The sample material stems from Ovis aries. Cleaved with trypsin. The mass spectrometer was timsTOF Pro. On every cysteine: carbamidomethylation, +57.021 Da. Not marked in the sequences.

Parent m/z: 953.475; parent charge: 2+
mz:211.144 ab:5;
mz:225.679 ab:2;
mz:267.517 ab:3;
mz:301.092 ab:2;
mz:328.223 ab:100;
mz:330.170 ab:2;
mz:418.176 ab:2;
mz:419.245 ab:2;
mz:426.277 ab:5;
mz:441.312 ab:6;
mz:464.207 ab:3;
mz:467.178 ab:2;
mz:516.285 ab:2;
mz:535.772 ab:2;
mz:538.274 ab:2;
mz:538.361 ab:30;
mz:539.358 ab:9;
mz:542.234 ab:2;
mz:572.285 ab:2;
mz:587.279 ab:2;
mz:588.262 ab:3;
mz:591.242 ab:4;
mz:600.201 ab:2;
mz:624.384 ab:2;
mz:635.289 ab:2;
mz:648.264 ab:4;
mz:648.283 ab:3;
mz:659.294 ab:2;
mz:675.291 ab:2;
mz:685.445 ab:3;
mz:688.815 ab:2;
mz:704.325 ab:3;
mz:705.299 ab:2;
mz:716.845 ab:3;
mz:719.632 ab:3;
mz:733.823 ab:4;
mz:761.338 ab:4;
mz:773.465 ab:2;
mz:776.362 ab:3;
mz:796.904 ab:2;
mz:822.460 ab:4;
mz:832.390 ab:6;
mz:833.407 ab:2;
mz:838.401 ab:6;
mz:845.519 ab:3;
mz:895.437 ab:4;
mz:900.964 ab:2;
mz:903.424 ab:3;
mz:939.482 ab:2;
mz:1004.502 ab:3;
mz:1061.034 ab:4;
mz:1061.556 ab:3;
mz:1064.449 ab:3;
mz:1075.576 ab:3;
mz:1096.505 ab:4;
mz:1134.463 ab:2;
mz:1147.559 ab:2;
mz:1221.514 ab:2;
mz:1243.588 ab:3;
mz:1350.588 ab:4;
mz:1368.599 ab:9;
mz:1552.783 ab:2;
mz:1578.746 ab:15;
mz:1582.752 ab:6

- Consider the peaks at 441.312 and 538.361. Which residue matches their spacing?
  Observed 97.049, residue mass 97.053, matched to proline (P).

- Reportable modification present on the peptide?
  No modifications to list.

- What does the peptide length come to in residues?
  18 amino acid residues.

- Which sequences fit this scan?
  GKNMCGLAACASFPIPLV
Chance of being right: 0.99

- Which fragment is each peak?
  328.223 (y3), 538.361 (y5), 1578.746 (b15), 1368.599 (b13), 441.312 (y4), 838.401 (b16++), 832.390 (b8), 211.144 (int(PI)), 1350.588 (b13-H2O), 648.264 (b6), 761.338 (b7), 591.242 (b5), 903.424 (b9), 685.445 (y6), 1134.463 (b11), 1221.514 (b12)

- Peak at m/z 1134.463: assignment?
  m/z 1134.463, ion b11, the first 11 residues (GKNMCGLAACA), charge 1+.

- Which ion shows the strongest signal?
  You are looking at y3 at m/z 328.223, which corresponds to the last 3 residues (PLV), charge 1+.

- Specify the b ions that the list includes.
  b5, b6, b7, b8, b9, b11, b12, b13, b15 and b16.